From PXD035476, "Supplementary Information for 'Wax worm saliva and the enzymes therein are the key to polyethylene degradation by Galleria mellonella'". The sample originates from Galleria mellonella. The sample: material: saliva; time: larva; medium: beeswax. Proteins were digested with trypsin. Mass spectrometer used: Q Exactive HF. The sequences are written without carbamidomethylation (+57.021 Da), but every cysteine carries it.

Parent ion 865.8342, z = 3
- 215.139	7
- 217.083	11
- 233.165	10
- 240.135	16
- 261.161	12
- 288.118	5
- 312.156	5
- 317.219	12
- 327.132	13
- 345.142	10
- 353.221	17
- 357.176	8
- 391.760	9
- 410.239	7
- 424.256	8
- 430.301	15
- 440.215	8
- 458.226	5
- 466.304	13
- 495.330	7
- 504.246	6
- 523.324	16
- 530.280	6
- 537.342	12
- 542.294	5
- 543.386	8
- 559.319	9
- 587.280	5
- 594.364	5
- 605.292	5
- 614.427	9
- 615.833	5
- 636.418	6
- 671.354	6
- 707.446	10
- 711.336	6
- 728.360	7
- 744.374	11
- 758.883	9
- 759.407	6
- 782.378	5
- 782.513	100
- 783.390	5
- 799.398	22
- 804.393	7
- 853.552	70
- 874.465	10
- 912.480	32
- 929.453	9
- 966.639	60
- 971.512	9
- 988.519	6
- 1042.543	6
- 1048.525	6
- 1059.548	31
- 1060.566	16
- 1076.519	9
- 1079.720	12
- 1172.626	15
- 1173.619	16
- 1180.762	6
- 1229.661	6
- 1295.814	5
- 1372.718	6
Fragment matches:
782.513	y8
853.552	y9
966.639	y10
912.480	b8
1059.548	b9
799.398	b7
353.221	internal LAPA
523.324	internal PAALLG
240.135	internal APA
1172.626	b10
430.301	y4
466.304	internal PAALL
261.161	internal IF
317.219	y3
1079.720	y11
217.083	internal DT
233.165	internal IF-CO
345.142	internal GADT
614.427	y6
391.760	y8++
758.883	b14++
357.176	internal LGAD
543.386	y5
215.139	internal TL
410.239	b4-NH3
1229.661	b11
530.280	b9++
1180.762	y12
782.378	b7-NH3
1295.814	y13
288.118	internal ADT
542.294	b5
First choice: ALNKDQEIFLGADTLLAPAALLGIK, confident
Chemical formula: C119H199N29O35; Precursor error: +4.8 ppm; Intensity explained: 69%; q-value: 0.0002; Protein match: N-acetylneuraminate lyase (LOC113511988, A0A6J1WKU4); Protein positions: 185-209; Observed mass: 2594.481 Da; Residues the ladder does not order: A1-D5, Q6-E7, P18-A19, G23-K25